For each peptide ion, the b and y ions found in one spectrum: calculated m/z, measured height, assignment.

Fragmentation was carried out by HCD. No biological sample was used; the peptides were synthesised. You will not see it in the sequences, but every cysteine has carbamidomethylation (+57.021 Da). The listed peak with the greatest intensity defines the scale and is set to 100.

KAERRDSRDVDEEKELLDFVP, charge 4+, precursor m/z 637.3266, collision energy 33
{116.071, 100} [y1], {215.139, 9} [y2], {329.182, 3} [b3],
{378.709, 10} [b6²⁺], {443.560, 6} [b11³⁺], {485.283, 3} [b4],
{500.276, 3} [b8²⁺], {557.789, 9} [b9²⁺], {572.287, 12} [b14³⁺],
{590.318, 3} [y5], {607.323, 3} [b10²⁺], {615.301, 19} [b15³⁺],
{652.996, 15} [b16³⁺], {664.837, 20} [b11²⁺], {690.691, 21} [b17³⁺],
{729.033, 31} [b18³⁺], {729.358, 37} [b12²⁺], {778.056, 55} [b19³⁺],
{793.880, 7} [b13²⁺], {811.079, 19} [b20³⁺], {922.448, 5} [b15²⁺],
{978.990, 3} [b16²⁺]

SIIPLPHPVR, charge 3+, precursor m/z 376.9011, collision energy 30
{175.119, 7} [y1], {186.124, 1} [y3²⁺], {201.123, 29} [b2],
{254.653, 14} [y4²⁺], {303.180, 61} [y5²⁺], {314.207, 1} [b3],
{359.722, 6} [y6²⁺], {371.240, 49} [y3], {408.248, 15} [y7²⁺],
{464.790, 4} [y8²⁺], {508.299, 11} [y4], {605.352, 100} [y5],
{718.436, 11} [y6], {815.489, 10} [y7]

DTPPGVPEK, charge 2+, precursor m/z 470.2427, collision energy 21
{147.113, 1} [y1], {217.082, 8} [b2], {313.679, 1} [y6²⁺],
{314.135, 1} [b3], {362.205, 100} [y7²⁺], {373.208, 2} [y3],
{412.729, 1} [y8²⁺], {472.277, 1} [y4], {529.298, 1} [y5],
{567.277, 1} [b6], {626.351, 10} [y6], {723.404, 20} [y7]

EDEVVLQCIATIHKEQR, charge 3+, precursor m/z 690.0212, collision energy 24
{175.119, 2} [y1], {245.077, 8} [b2], {303.178, 3} [y2],
{349.191, 1} [y5²⁺], {374.119, 19} [b3], {405.733, 1} [y6²⁺],
{432.220, 1} [y3], {456.257, 4} [y7²⁺], {473.188, 12} [b4],
{491.775, 3} [y8²⁺], {548.317, 3} [y9²⁺], {560.315, 2} [y4],
{572.256, 7} [b5], {628.332, 17} [y10²⁺], {685.340, 3} [b6],
{692.362, 41} [y11²⁺], {697.374, 5} [y5], {748.904, 100} [y12²⁺],
{798.438, 92} [y13²⁺], {810.458, 2} [y6], {813.399, 2} [b7],
{847.972, 21} [y14²⁺], {911.506, 2} [y7], {912.493, 15} [y15²⁺],
{970.007, 3} [y16²⁺], {982.543, 3} [y8], {1095.627, 2} [y9],
{1255.658, 2} [y10]

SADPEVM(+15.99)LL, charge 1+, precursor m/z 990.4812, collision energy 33
{159.076, 8} [b2], {245.186, 9} [y2], {274.103, 38} [b3],
{371.156, 17} [b4], {392.221, 48} [y3], {491.290, 14} [y4],
{500.199, 79} [b5], {599.267, 100} [b6], {717.385, 48} [y6],
{746.303, 62} [b7], {859.387, 19} [b8]

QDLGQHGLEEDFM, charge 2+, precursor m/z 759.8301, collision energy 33
{150.058, 100} [y1], {244.093, 57} [b2], {297.127, 100} [y2],
{357.177, 25} [b3], {414.198, 8} [b4], {611.770, 16} [b11²⁺],
{679.316, 16} [b6], {736.337, 11} [b7], {849.421, 16} [b8],
{977.403, 10} [y8], {978.464, 11} [b9], {1107.506, 11} [b10],
{1162.483, 9} [y10], {1222.533, 42} [b11]

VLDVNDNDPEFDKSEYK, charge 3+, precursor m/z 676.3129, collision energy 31
{147.113, 42} [y1], {213.160, 63} [b2], {310.176, 45} [y2],
{328.187, 69} [b3], {523.245, 11} [y8²⁺], {526.251, 31} [y4],
{571.772, 67} [y9²⁺], {654.346, 21} [y5], {686.307, 31} [y11²⁺],
{743.820, 18} [y12²⁺], {769.373, 23} [y6], {800.842, 67} [y13²⁺],
{850.376, 34} [y14²⁺], {907.889, 100} [y15²⁺], {916.441, 35} [y7],
{964.431, 28} [y16²⁺], {1142.536, 96} [y9], {1257.563, 14} [y10],
{1258.559, 13} [b11]

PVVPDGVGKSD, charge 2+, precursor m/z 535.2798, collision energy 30
{134.045, 1} [y1], {197.128, 100} [b2], {221.077, 3} [y2],
{296.197, 48} [b3], {349.172, 3} [y3], {387.685, 13} [y8²⁺],
{393.250, 1} [b4], {406.193, 9} [y4], {425.245, 1} [b9²⁺],
{437.219, 12} [y9²⁺], {468.761, 2} [b10²⁺], {505.262, 1} [y5],
{508.277, 1} [b5], {562.283, 11} [y6], {565.298, 1} [b6],
{664.366, 2} [b7], {677.310, 4} [y7], {721.388, 2} [b8],
{774.363, 91} [y8], {849.483, 1} [b9], {873.431, 24} [y9],
{972.500, 3} [y10]

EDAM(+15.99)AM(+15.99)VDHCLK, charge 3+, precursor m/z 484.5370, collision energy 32
{147.113, 63} [y1], {245.077, 16} [b2], {260.197, 16} [y2],
{279.147, 27} [y4²⁺], {336.660, 7} [y5²⁺], {386.195, 23} [y6²⁺],
{420.228, 37} [y3], {459.712, 34} [y7²⁺], {495.231, 100} [y8²⁺],
{557.286, 47} [y4], {568.748, 35} [y9²⁺], {604.267, 12} [y10²⁺],
{672.313, 51} [y5], {771.382, 54} [y6], {918.417, 10} [y7],
{989.454, 14} [y8]

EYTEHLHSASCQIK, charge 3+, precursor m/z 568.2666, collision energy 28
{147.113, 14} [y1], {260.197, 5} [y2], {293.113, 9} [b2],
{353.681, 1} [y6²⁺], {388.255, 1} [y3], {397.197, 3} [y7²⁺],
{455.706, 6} [b7²⁺], {465.727, 12} [y8²⁺], {499.222, 2} [b8²⁺],
{522.269, 14} [y9²⁺], {534.741, 1} [b9²⁺], {548.286, 4} [y4],
{590.798, 42} [y10²⁺], {635.318, 19} [y5], {655.320, 29} [y11²⁺],
{658.272, 5} [b11²⁺], {705.843, 100} [y12²⁺], {706.355, 85} [y6],
{722.302, 4} [b12²⁺], {773.346, 3} [b6], {787.375, 12} [y13²⁺],
{793.387, 34} [y7], {930.446, 10} [y8], {1043.530, 3} [y9]

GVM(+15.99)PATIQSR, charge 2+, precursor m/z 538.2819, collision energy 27
{157.097, 15} [b2], {262.151, 1} [y2], {304.133, 25} [b3],
{386.719, 7} [y7²⁺], {390.210, 3} [y3], {460.237, 44} [y8²⁺],
{472.222, 1} [b5], {503.294, 3} [y4], {573.270, 1} [b6],
{604.341, 10} [y5], {675.378, 5} [y6], {772.431, 100} [y7],
{919.467, 5} [y8]

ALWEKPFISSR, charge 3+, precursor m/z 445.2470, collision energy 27
{175.095, 1} [y3²⁺], {175.119, 2} [y1], {185.128, 20} [b2],
{231.637, 1} [y4²⁺], {262.151, 2} [y2], {349.183, 19} [y3],
{353.698, 12} [y6²⁺], {417.745, 29} [y7²⁺], {462.267, 8} [y4],
{482.267, 10} [y8²⁺], {500.250, 1} [b4], {575.306, 92} [y9²⁺],
{609.336, 6} [y5], {631.848, 4} [y10²⁺], {706.388, 100} [y6],
{834.483, 14} [y7], {872.466, 2} [b7], {963.526, 6} [y8]

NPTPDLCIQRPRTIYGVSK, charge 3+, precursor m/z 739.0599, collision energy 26
{147.113, 7} [y1], {212.103, 31} [b2], {234.145, 6} [y2],
{313.151, 14} [b3], {845.975, 13} [y14²⁺], {952.015, 100} [y16²⁺],
{991.517, 4} [b17²⁺], {1002.538, 15} [y17²⁺], {1035.033, 6} [b18²⁺],
{1051.065, 3} [y18²⁺]

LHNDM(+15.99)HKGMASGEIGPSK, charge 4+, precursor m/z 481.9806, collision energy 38
{147.113, 17} [y1], {166.102, 4} [y3²⁺], {194.613, 4} [y4²⁺],
{234.145, 20} [y2], {251.150, 58} [b2], {251.155, 58} [y5²⁺],
{331.198, 36} [y3], {365.193, 5} [b3], {388.219, 100} [y4],
{446.708, 1} [b7²⁺], {475.219, 1} [b8²⁺], {480.220, 8} [b4],
{501.303, 29} [y5], {540.739, 1} [b9²⁺], {619.774, 2} [b11²⁺],
{627.255, 3} [b5], {630.346, 3} [y6], {648.285, 3} [b12²⁺],
{687.367, 8} [y7], {712.806, 1} [b13²⁺], {764.314, 3} [b6],
{774.399, 1} [y8]